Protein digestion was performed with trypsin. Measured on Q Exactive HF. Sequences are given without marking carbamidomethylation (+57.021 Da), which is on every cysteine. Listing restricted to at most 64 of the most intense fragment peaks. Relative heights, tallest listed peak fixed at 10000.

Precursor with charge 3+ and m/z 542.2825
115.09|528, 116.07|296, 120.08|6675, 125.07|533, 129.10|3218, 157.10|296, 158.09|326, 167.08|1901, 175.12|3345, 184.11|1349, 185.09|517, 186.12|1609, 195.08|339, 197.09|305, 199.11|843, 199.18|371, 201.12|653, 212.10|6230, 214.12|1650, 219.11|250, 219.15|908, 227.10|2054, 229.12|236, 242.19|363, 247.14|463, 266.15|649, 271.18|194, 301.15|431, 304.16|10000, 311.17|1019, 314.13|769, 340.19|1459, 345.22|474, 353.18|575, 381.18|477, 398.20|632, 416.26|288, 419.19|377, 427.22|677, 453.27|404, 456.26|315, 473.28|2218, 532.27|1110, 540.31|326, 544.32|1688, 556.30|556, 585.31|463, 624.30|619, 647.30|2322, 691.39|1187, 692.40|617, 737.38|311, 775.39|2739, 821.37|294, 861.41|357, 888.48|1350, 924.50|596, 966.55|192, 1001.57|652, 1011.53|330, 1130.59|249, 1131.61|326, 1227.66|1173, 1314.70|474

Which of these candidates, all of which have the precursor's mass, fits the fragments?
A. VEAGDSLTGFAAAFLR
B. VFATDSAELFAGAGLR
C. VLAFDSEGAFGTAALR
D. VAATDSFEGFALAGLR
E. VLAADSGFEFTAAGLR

VFATDSAELFAGAGLR, choice B.

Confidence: firm
Annotated peaks: 175.12 [y1 +R], 345.22 [y3 +GL], 416.26 [y4 +A], 473.28 [y5 +G], 544.32 [y6 +A], 691.39 [y7 +F], 247.14 [b2 +VF], 821.37 [b8], 158.09 [y1-NH3], 271.18 [y2-NH3], 456.26 [y5-NH3], 219.15 [a2], 120.08 [imm F]